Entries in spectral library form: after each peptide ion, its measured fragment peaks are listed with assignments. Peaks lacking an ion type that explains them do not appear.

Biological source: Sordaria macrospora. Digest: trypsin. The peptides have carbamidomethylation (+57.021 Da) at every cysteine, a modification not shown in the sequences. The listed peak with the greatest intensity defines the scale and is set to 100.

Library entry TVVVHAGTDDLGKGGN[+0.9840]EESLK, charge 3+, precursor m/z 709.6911
173.129[83.26] a2
186.124[19.23] internal GK
201.124[92.61] b2
209.104[15.98] internal HA
237.134[15.36] internal VH
260.196[9.21] y2
300.192[61.55] b3
308.171[6.41] internal VHA
336.202[14.65] internal VVH
347.229[14.09] y3
399.260[6.73] b4
407.242[4.84] internal VVHA
476.272[6.68] y4
481.742[6.46] y9²⁺
536.319[15.14] b5
605.313[17.73] y5
607.358[14.67] b6
642.982[5.12] y19³⁺
704.021[7.35] p-NH3³⁺
777.365[16.05] y7
834.385[98.57] y8
856.396[12.12] y17-NH3²⁺
864.907[31.63] y17²⁺
880.443[8.06] b9
914.450[10.28] y18²⁺
955.462[6.02] y19-NH3²⁺
962.485[8.04] y9
995.477[46.85] b10
1019.504[56.38] y10
1108.560[15.89] b11
1132.580[48.57] y11
1165.581[13.72] b12
1520.703[45.99] y15
1573.739[13.45] y16-H2O
1591.728[100.00] y16
Conf.: high

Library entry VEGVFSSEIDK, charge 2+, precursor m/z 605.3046
84.045[1.49] imm E-H2O
84.081[3.93] imm K-NH3
86.097[3.27] imm L/I
102.055[8.22] imm E
120.081[13.66] imm F
129.102[13.44] y1-H2O
130.087[1.63] y1-NH3
147.113[5.14] y1
157.098[2.42] internal GV
187.071[4.59] internal EG
201.123[85.30] a2
229.118[67.33] b2
235.108[2.11] internal FS
244.131[1.25] y2-H2O
247.143[1.09] internal VF
258.146[2.10] a3
262.140[12.45] y2
268.131[1.52] b3-H2O
286.106[2.20] internal SSE-H2O
286.139[52.78] b3
304.114[2.74] internal SSE
304.165[1.87] internal GVF
357.213[26.81] y3-H2O
375.223[13.82] y3
385.209[8.12] b4
417.200[2.15] internal SSEI
445.190[1.13] internal SEID
451.180[3.96] internal FSSE
486.261[1.19] y4-H2O
504.269[7.04] y4
591.299[13.78] y5
660.319[1.35] y6-H2O
678.328[35.55] y6
807.386[5.07] y7-H2O
825.399[98.00] y7
924.478[8.28] y8
963.478[1.72] y9-H2O
981.490[100.00] y9
1092.518[1.72] y10-H2O
1110.528[17.08] y10
Conf.: high